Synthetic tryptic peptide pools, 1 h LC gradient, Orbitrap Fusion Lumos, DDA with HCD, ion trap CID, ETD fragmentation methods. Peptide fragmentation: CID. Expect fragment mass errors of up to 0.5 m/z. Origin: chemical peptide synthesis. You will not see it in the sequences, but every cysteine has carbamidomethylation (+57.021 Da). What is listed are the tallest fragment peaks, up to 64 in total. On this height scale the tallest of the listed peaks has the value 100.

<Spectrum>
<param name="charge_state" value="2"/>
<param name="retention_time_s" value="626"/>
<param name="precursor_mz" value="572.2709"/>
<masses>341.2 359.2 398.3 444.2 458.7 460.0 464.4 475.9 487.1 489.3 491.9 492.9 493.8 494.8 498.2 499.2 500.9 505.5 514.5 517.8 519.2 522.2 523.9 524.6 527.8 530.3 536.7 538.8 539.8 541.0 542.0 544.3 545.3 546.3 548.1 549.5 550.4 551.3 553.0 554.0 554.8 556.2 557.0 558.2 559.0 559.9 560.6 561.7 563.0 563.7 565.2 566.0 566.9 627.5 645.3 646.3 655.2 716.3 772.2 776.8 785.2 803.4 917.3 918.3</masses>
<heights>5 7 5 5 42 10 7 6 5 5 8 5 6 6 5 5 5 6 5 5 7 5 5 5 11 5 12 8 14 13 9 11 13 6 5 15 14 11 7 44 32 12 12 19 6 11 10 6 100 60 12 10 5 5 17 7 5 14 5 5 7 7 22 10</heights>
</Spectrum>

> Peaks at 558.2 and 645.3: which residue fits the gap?
The gap equals 87.1 and corresponds to serine (S), which has a residue mass of 87.0.

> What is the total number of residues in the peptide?
11 residues in total.

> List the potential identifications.
PENSASAQSPR, 0.99

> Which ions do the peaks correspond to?
563.0 precursor-H2O++, 917.3 y9+, 558.2 y5+, 645.3 y6+, 716.3 y7+, 918.3 y9+ 13C, 803.4 y8+, 359.2 y3+, 646.3 y6+ 13C, 559.0 y5+ 13C, 487.1 y4+, 499.2 b5+